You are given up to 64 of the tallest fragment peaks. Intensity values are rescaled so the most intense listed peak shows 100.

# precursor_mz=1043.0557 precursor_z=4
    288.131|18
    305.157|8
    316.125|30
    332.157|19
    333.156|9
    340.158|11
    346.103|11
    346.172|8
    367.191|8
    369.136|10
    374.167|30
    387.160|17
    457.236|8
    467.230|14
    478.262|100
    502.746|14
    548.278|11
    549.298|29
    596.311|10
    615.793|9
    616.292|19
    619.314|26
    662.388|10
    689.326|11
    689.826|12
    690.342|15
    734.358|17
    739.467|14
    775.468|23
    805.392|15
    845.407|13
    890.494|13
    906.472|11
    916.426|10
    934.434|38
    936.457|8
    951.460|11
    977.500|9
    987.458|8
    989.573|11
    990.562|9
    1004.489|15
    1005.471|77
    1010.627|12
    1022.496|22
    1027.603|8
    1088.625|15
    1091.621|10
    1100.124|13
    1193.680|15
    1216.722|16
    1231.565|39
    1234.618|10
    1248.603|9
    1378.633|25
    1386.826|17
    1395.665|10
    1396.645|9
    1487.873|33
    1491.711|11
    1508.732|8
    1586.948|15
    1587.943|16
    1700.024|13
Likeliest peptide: no reliable match
Neutral mass: 4168.194 Da

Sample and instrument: Runs compare knockout and wild-type samples across two acquisition batches. The later batch pairs liver and lung samples from individual knockout and wild-type animals; the earlier batch splits samples into H and L groups. The proteins underwent trypsin digestion. How were the ions fragmented? By HCD.